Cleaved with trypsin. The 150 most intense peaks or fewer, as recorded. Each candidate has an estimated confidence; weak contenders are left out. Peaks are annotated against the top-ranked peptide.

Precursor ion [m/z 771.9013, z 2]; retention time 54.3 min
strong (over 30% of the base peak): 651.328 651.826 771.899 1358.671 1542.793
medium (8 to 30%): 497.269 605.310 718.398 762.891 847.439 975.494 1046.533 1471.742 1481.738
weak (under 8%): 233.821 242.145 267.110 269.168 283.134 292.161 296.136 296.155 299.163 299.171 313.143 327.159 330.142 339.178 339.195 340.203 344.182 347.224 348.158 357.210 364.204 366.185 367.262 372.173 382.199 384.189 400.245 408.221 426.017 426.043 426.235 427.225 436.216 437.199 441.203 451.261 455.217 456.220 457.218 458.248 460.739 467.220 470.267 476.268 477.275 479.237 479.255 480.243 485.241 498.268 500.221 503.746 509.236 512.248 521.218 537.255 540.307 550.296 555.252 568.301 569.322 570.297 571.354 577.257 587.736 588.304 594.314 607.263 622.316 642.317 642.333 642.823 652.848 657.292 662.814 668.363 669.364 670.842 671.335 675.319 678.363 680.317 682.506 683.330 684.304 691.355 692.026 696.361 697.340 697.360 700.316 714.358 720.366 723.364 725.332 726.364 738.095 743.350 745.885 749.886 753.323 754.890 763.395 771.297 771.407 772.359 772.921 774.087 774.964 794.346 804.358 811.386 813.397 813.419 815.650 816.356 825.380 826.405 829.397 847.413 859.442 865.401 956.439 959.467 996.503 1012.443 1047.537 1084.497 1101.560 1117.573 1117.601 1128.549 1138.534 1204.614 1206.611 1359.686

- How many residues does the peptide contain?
  Residue count: 15.

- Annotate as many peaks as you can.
  y3 +LSK 347.224, y4 +E 476.268, y5 +E 605.310, y6 +L 718.398, y7 +E 847.439, y8 +Q 975.494, y9 +A 1046.533, y10 +A 1117.573, y11 +S 1204.614, y12^2+ +P 651.328, y13 +G 1358.671, y14 +L 1471.742, b3 +ALG 242.145, b4 +P 339.195, b5 +S 426.235, b6 +A 497.269, b7 +A 568.301, b8 +Q 696.361, y8-18^2+ 479.237, y12-18^2+ 642.333, y13-18^2+ 670.842, y13-17^2+ 671.335, b5-18 408.221, b6-18 479.255, b7-18 550.296, b8-18 678.363, a7 540.307, precursor-18^2+ 762.891, precursor^2+ 771.899, precursor 1542.793, int(ELE) 372.173, b6 isotope 498.268, y12^2+ isotope 651.826, b8 isotope 697.360, precursor-18^2+ isotope 763.395, y9 isotope 1047.537

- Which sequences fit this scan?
  ALGPSAAQELEELSK
Conf.: 0.99

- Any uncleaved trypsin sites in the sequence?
  Zero missed sites.